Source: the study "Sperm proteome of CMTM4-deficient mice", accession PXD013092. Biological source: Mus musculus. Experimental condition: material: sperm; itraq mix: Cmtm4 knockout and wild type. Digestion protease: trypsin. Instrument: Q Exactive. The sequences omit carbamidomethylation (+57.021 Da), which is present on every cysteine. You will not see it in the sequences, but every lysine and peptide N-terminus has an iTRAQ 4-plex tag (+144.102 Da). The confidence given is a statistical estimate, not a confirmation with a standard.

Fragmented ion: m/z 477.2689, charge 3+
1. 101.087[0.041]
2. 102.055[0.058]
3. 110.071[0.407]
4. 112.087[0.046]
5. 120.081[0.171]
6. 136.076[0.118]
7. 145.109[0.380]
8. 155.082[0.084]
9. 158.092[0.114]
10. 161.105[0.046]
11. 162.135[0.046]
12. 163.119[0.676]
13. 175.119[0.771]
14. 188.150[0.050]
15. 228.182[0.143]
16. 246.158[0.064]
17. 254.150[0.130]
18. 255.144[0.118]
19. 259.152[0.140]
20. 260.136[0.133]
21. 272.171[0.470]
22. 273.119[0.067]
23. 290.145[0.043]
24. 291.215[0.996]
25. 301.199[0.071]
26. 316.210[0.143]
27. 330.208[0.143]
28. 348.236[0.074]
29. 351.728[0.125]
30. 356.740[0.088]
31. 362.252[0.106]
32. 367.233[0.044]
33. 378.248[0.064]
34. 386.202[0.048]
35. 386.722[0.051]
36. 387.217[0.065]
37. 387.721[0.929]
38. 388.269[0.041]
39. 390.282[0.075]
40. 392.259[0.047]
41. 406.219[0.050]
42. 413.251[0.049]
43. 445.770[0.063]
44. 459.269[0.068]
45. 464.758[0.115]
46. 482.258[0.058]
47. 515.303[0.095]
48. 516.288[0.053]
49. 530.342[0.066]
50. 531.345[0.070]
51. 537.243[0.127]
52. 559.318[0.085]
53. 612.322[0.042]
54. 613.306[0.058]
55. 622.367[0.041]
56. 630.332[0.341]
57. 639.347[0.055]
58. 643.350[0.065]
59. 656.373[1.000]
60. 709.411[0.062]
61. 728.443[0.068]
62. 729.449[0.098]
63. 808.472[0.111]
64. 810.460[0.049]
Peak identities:
175.119 y1
290.145 y2
559.318 y5
656.373 y6
386.202 y7^2
259.152 b1
330.208 b3^2
387.721 b4^2
464.758 b6^2
158.092 y1-NH3
273.119 y2-NH3
639.347 y6-NH3
254.150 int PGV
367.233 int PGVL
482.258 int PGVLD
516.288 int QKD
112.087 R-NH3 immonium
145.109 tag ion
Ranked matches:
1. NQKDPGVLDR | 99%
Modified residues: only the fixed ones
Error: -5.6 ppm
Backbone bonds with an ion: 7 of 9
Protein's organism: Mus musculus
Measured neutral mass: 1428.785 Da
Residues whose order the peaks leave open: Q2-K3, V7-L8